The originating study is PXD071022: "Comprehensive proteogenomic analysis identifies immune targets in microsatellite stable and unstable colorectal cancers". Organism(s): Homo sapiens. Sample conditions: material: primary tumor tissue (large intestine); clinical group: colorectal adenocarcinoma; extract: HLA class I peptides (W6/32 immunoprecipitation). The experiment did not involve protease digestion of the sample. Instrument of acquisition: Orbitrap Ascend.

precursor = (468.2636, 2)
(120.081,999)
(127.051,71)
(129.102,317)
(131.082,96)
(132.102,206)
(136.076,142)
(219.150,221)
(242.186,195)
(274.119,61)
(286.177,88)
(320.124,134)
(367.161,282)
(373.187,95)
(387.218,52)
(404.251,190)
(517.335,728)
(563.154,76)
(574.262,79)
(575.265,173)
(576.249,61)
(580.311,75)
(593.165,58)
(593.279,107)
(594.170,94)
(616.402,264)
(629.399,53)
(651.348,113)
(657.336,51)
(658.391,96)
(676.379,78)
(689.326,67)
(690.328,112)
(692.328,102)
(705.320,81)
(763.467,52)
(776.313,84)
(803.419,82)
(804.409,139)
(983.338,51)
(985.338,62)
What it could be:
- GDFVLKSGL [very strong]
Mods: none; Monoisotopic mass: 934.5124 Da; Matched intensity: 45%; Bond coverage: 5 of 8; Species: Homo sapiens; Precursor neutral mass: 934.513 Da
Peak assignments:
120.081 → immonium F
132.102 → y1
242.186 → internal LK
320.124 → b3
404.251 → y4
517.335 → y5
616.402 → y6
763.467 → y7